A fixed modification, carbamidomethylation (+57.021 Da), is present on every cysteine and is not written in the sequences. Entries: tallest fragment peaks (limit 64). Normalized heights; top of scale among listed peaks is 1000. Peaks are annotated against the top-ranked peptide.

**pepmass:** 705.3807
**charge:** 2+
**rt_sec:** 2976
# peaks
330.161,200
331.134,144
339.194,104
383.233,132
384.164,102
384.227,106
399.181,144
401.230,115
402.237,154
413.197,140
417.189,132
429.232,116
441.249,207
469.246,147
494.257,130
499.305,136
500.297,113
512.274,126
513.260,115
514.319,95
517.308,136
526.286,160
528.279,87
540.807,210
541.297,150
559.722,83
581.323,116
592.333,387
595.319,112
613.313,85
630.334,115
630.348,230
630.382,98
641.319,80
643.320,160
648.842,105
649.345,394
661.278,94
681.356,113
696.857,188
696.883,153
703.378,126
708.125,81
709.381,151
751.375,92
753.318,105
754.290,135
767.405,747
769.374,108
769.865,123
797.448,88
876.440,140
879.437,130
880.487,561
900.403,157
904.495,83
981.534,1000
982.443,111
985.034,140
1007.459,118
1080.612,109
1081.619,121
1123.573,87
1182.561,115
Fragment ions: 630.348 -> y5; 767.405 -> y6 +H; 880.487 -> y7 +I; 981.534 -> y8 +T; 540.807 -> y9 2+ +V; 648.842 -> y11 2+ +DT; 330.161 -> b3 +LDT; 429.232 -> b4 +V; 876.440 -> b8-H2O; 417.189 -> internal-DTVT
Top candidate: LDTVTIHNEVLR
Match confidence: 99%
PTMs: none; Theoretical neutral mass: 1408.7674 Da; Error: -14.6 ppm; Intensity explained: 33%; Cleavages seen: 6 of 11; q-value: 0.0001; Observed mass: 1408.747 Da; Termini: one end was not made by the enzyme; Residues the ladder does not order: D2-T3, N8-R12

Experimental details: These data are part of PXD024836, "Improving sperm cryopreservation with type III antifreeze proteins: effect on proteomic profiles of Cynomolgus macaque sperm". Conditions of this sample: organism: Macaca fascicularis; material: sperm. Digestion enzyme: trypsin. Source instrument: timsTOF Pro.